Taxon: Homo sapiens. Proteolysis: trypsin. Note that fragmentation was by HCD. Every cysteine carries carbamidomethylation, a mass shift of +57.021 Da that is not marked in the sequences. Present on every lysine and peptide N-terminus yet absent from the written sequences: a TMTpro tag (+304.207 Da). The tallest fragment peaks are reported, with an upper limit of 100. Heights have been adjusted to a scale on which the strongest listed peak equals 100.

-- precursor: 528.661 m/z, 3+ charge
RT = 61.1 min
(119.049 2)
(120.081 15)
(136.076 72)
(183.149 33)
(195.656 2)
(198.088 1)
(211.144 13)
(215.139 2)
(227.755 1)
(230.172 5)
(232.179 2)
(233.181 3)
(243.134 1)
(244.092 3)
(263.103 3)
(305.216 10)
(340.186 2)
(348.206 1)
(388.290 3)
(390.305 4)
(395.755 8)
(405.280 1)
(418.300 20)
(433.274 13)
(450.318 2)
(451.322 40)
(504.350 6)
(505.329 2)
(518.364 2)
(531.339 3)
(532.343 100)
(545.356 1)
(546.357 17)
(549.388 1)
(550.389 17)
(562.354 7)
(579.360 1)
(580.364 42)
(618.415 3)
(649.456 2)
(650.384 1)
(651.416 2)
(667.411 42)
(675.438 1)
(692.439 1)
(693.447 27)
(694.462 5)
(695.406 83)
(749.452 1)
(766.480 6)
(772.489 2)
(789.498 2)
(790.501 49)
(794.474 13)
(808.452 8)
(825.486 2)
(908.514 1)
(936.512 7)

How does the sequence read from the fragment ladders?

A precursor at m/z 528.661 with charge 3+ means a neutral mass of 1582.961 Da.

From a start of water plus a proton (19.018), the y ions read from the C-terminal end:
y1 451.322: +432.304 = K(+304.21)
y2 580.364: +129.042 = E
y3 693.447: +113.083 = L/I
y4 790.501: +97.054 = P
End of the y ladder to MH+: 793.47 = an unassigned stretch

b ions: N-terminus first, starting mass one proton (1.007):
b1 418.300: +417.293 = L/I with the terminal +304.21
b2 532.343: +114.043 = N
b3 695.406: +163.063 = Y
b4 794.474: +99.068 = V

With a calculated mass of 1582.958 Da, LNYVPLEK is the matched peptide. Telling L from I takes more than these masses.

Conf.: high, 99%
Assigned peaks: imm(Y) = 136.076, internal PL-CO = 183.149, internal PL = 211.144, internal LE-CO = 215.139, internal LE = 243.134, cleaved tag = 305.216, internal PLE = 340.186, a1 = 390.305, y4 2+ = 395.755, b1 = 418.300, y1 = 451.322, a2 = 504.350, b2 = 532.343, y2-H2O = 562.354, y2 = 580.364, a3 = 667.411, y3-H2O = 675.438, y3 = 693.447, b3 = 695.406, a4 = 766.480, y4-H2O = 772.489, y4 = 790.501, b4 = 794.474